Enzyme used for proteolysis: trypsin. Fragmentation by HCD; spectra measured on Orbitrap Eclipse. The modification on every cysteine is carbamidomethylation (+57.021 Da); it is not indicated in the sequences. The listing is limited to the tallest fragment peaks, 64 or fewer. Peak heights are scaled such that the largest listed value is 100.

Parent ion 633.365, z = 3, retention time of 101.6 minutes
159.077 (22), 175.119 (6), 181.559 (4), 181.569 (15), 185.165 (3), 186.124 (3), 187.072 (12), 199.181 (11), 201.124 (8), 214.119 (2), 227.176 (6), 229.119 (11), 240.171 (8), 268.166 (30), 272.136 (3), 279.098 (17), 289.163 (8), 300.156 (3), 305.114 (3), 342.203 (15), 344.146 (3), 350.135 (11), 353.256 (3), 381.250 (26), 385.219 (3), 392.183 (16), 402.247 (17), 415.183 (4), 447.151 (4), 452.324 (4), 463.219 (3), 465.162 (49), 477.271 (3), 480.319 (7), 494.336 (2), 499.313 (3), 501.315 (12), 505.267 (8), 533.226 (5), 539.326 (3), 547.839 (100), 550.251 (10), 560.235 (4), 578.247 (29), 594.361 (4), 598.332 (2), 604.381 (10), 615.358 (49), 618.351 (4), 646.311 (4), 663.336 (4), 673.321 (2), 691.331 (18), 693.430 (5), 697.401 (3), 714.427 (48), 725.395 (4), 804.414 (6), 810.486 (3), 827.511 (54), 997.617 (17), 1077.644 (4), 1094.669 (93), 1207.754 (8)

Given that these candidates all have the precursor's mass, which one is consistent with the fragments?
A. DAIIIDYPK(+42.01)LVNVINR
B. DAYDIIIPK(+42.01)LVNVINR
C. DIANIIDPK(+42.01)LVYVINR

B, DAYDIIIPK(+42.01)LVNVINR.

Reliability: secure, 99%
Interpreted peaks:
* 175.12 = y1
* 289.16 = y2
* 402.25 = y3
* 501.32 = y4
* 615.36 = y5
* 714.43 = y6
* 827.51 = y7
* 997.62 = y8
* 499.31 = y8++
* 1094.67 = y9
* 547.84 = y9++
* 1207.75 = y10
* 604.38 = y10++
* 187.07 = b2
* 350.14 = b3
* 465.16 = b4
* 578.25 = b5
* 691.33 = b6
* 804.41 = b7
* 272.14 = y2-NH3
* 385.22 = y3-NH3
* 598.33 = y5-NH3
* 697.40 = y6-NH3
* 810.49 = y7-NH3
* 1077.64 = y9-NH3
* 539.33 = y9-NH3++
* 447.15 = b4-H2O
* 560.24 = b5-H2O
* 673.32 = b6-H2O
* 159.08 = a2
* 550.25 = a5
* 663.34 = a6
* 186.12 = int. VN-CO
* 199.18 = int. II-CO
* 201.12 = int. DI-CO
* 214.12 = int. VN
* 227.18 = int. II
* 229.12 = int. DI
* 240.17 = int. PK(+42.01)-CO
* 268.17 = int. PK(+42.01)
* 279.10 = int. YD
* 342.20 = int. DII
* 381.25 = int. IPK(+42.01)
* 392.18 = int. YDI
* 463.22 = int. AYDI
* 480.32 = int. PK(+42.01)LV
* 494.34 = int. IIPK(+42.01)
* 505.27 = int. YDII
* 594.36 = int. PK(+42.01)LVN
* 693.43 = int. PK(+42.01)LVNV